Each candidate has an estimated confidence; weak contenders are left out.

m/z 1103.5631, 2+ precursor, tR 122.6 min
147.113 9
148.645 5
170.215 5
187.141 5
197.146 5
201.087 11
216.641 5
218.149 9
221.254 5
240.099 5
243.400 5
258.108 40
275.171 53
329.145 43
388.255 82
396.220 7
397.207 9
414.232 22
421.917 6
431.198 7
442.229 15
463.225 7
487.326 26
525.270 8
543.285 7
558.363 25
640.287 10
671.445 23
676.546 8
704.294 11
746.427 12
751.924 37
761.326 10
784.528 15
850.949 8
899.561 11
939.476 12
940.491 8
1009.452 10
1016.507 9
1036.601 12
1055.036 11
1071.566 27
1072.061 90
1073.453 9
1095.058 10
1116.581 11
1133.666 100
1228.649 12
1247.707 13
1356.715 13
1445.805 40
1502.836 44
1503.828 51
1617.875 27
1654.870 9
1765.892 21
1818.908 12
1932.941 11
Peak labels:
- y1 +K, 147.113
- y2 +A, 218.149
- y3 +G, 275.171
- y4 +L, 388.255
- y5 +V, 487.326
- y6 +A, 558.363
- y7 +L, 671.445
- y8 +I, 784.528
- y9 +D, 899.561
- y10 +H, 1036.601
- y11 +P, 1133.666
- y12 +N, 1247.707
- y14 +PT, 1445.805
- y15 +G, 1502.836
- y15^2+, 751.924
- y16 +D, 1617.875
- b3 +AGE, 258.108
- b4 +A, 329.145
- b5 +L, 442.229
- b7 +M[Oxidation]D, 704.294
- b11, 1073.453
- b3-H2O, 240.099
- b6-CH4SO, 525.270
- b11-CH4SO, 1009.452
- a5, 414.232
- precursor-CH4SO^2+, 1071.566
- precursor-NH3^2+, 1095.058
- internal EA, 201.087
- y15 isotope, 1503.828
Candidates:
1. AGEALM[Oxidation]DGPTNPHDILAVLGAK: secure
Modified residues: oxidation on M6
Formula: C95H156N26O32S
Precursor mass error: +0.8 ppm
Explained intensity: 69%
Backbone bonds with an ion: 18 of 21
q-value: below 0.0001
Source protein: DNA-directed RNA polymerase subunit beta' (rpoC, Q6MJ10)
Residues: 1186-1207
Species: Bdellovibrio bacteriovorus

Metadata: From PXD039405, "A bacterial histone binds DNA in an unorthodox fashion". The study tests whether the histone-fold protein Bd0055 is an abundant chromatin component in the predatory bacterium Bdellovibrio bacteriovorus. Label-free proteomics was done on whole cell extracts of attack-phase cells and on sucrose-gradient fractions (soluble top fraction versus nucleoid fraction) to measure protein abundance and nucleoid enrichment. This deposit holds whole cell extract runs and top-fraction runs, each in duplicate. Sample conditions: organism: Bdellovibrio bacteriovorus; material: cells; extract: whole cell extract; method: Q Exactive, HCD, 120 min gradient. For digestion, trypsin was used. MS2 fragmentation method: HCD.